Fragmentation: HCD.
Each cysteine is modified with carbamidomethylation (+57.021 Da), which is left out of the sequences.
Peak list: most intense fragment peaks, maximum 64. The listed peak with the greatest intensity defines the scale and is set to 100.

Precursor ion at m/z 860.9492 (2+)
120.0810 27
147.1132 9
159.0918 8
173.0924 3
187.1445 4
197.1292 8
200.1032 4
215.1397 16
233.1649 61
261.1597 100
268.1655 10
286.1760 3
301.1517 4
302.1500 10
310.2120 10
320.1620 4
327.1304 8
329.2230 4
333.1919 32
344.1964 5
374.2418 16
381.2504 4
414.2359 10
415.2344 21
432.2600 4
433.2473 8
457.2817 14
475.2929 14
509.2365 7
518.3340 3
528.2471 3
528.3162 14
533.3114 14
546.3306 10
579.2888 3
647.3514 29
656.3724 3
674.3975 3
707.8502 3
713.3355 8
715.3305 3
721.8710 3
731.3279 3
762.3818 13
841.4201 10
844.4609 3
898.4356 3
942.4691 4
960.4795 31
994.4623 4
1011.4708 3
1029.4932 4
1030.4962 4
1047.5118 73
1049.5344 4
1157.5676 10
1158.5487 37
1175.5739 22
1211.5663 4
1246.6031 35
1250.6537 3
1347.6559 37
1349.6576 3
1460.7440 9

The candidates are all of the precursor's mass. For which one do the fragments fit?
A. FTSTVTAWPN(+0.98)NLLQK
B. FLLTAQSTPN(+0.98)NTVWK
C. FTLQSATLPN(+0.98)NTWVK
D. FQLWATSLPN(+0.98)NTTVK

Answer B: FLLTAQSTPN(+0.98)NTVWK. Compare the matched b and y ions: 2 for A, 17 for B, 5 for C and 1 for D.

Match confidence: 95%
Annotation:
  147.11 y1
  333.19 y2
  432.26 y3
  533.31 y4
  647.35 y5
  762.38 y6
  960.48 y8
  1047.51 y9
  1175.57 y10
  1246.60 y11
  1347.66 y12
  1460.74 y13
  261.16 b2
  374.24 b3
  475.29 b4
  546.33 b5
  674.40 b6
  415.23 y3-NH3
  841.42 y7-H2O
  942.47 y8-H2O
  1029.49 y9-H2O
  1030.50 y9-NH3
  1157.57 y10-H2O
  1158.55 y10-NH3
  579.29 y10-H2O²⁺
  721.87 y13-H2O²⁺
  457.28 b4-H2O
  528.32 b5-H2O
  656.37 b6-H2O
  844.46 b8-H2O
  233.16 a2
  518.33 a5
  173.09 int TA
  187.14 int LT-CO
  197.13 int LT-H2O
  200.10 int AQ
  215.14 int LT
  268.17 int LTA-H2O
  286.18 int LTA
  301.15 int TAQ
  327.13 int PN(+0.98)N
  414.24 int LTAQ
  120.08 F immonium
  159.09 W immonium